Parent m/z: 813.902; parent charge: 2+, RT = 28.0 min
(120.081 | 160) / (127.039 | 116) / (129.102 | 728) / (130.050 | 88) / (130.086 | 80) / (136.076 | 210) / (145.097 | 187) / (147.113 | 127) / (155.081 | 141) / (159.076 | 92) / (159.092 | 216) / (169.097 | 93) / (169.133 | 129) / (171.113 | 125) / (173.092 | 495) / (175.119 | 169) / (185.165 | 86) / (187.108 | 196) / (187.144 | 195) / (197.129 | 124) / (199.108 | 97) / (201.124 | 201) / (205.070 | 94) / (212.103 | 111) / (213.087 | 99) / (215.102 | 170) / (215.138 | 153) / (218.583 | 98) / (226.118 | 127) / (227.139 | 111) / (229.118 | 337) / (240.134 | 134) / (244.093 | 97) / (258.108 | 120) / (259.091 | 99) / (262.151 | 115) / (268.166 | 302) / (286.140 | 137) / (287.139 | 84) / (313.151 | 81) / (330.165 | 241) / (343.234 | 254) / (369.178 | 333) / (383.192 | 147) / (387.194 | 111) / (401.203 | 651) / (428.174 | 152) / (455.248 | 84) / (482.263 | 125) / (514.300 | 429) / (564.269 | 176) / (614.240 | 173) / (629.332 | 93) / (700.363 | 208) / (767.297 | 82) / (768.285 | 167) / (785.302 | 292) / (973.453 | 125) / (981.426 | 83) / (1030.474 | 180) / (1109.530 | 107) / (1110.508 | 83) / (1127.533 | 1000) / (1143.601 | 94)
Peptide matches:
- ATIDVPGGTDADGNPVK	99%
Modified residues: none | Calculated mass: 1625.7897 Da | Intensity explained: 68% | Bonds covered: 10 of 16 | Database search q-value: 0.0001 | Neutral mass: 1625.789 Da | Peptide ends: one end was not made by the enzyme | Residues the ladder does not order: A1-T2, I3-D4, G8-D10, G13-N14, P15-V16
Peaks accounted for:
y12	1127.533
y1-H2O	129.102
b4	401.203
b2	173.092
y5	514.300
internal-ID	229.118
internal-DVPG	369.178
b3-H2O	268.166
y3	343.234
internal-TID	330.165
y7	700.363
internal-ID-CO	201.124
internal-DV-CO	187.108
internal-TI-CO	187.144
a2	145.097
y11	1030.474
y12 2+	564.269
internal-DV	215.102
internal-TI	215.138
b4-H2O	383.192
b2-H2O	155.081
internal-VP-CO	169.133
y1	147.113
y10	973.453
b5-H2O	482.263
internal-VP	197.129
internal-NP	212.103
y12-H2O	1109.530
internal-ADG	244.093
y6	629.332
internal-GT	159.076
y12-NH3	1110.508
internal-PGGT	313.151
y1-NH3	130.086

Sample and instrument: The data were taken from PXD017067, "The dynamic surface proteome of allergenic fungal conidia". Digestion was done with trypsin. Run on Q Exactive.